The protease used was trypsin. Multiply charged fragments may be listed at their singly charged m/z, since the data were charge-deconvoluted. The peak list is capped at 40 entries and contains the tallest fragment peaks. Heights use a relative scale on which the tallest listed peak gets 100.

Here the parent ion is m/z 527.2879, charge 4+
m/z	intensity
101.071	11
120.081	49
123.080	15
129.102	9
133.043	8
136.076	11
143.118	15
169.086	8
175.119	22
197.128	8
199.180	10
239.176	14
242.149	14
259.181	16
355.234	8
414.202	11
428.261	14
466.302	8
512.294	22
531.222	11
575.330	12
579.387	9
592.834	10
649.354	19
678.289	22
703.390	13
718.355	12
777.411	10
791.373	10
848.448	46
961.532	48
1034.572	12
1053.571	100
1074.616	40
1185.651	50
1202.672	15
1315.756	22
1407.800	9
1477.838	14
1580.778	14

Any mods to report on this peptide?
Yes, this peptide carries carbamidomethylation on C1.

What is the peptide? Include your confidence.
{"C(+57.02)GEALFLLQLLAQHHVTR": "99%"}

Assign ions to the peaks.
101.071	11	Q immonium
120.081	49	F immonium
123.080	15	?
129.102	9	?
133.043	8	a_1
136.076	11	?
143.118	15	?
169.086	8	?
175.119	22	y_1
197.128	8	?
199.180	10	?
239.176	14	?
242.149	14	LQ internal
259.181	16	?
355.234	8	LLQ internal
414.202	11	?
428.261	14	?
466.302	8	?
512.294	22	y_4
531.222	11	b_5
575.330	12	?
579.387	9	?
592.834	10	y_10-H2O++
649.354	19	y_5
678.289	22	b_6
703.390	13	?
718.355	12	?
777.411	10	y_6
791.373	10	b_7
848.448	46	y_7
961.532	48	y_8
1034.572	12	?
1053.571	100	precursor++
1074.616	40	y_9
1185.651	50	y_10-NH3
1202.672	15	y_10
1315.756	22	y_11
1407.800	9	?
1477.838	14	?
1580.778	14	?

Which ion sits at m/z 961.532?
Ion: y_8. m/z: 961.532. Corresponds to the last 8 residues (LAQHHVTR), charge 1+.

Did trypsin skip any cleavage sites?
It has none.

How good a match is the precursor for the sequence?
Referenced to the computed m/z of 527.2874, the error is +1.0 ppm.

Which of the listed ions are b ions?
b5, b6 and b7.